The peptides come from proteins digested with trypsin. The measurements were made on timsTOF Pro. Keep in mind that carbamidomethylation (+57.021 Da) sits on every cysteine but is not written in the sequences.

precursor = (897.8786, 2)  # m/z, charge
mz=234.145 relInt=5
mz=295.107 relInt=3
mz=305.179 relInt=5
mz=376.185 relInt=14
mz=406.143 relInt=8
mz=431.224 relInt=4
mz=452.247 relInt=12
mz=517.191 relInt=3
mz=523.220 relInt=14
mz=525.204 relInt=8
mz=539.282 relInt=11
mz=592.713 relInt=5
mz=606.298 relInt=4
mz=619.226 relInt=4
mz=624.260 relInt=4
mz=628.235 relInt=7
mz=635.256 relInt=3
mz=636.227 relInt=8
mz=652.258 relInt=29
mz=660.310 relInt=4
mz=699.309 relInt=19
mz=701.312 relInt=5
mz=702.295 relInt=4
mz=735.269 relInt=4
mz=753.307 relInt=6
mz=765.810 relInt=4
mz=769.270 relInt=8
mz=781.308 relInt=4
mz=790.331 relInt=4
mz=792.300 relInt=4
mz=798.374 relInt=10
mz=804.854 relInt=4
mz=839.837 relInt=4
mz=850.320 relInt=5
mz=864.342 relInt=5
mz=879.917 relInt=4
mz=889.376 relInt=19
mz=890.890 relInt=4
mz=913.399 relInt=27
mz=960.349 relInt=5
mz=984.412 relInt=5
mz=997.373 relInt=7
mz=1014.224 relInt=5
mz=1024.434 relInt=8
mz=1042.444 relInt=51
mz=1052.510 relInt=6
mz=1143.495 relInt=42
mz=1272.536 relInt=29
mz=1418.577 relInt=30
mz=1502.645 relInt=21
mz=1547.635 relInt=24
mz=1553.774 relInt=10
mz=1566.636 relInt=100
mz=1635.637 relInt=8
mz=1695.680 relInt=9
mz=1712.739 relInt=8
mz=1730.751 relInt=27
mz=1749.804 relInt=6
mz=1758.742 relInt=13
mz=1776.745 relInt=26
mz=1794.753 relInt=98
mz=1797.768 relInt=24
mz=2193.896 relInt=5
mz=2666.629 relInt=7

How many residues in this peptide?
Length: 15 residues.

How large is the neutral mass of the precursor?
1793.743 Da. Working: subtract the proton mass 1.00728 from the m/z, then multiply by 2.

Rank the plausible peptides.
- VEFM[+15.9949]ETEDVCSFASK, very strong

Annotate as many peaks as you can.
234.145,y2
295.107,int. FM[+15.9949]
305.179,y3
376.185,b3
452.247,y4
523.220,b4
539.282,y5
652.258,b5
699.309,y6
753.307,b6
798.374,y7
839.837,y14-NH3^2+
864.342,b7-H2O
889.376,prec-NH3^2+
913.399,y8
997.373,b8
1024.434,y9-H2O
1042.444,y9
1143.495,y10
1272.536,y11
1502.645,y13-CH4SO
1566.636,y13
1695.680,y14
1794.753,prec

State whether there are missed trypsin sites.
No.

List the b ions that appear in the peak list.
b3, b4, b5, b6 and b8.

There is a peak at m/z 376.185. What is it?
What appears at m/z 376.185 is b3, namely the first 3 residues (VEF), charge 1+.

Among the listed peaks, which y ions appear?
y2, y3, y4, y5, y6, y7, y8, y9, y10, y11, y13 and y14.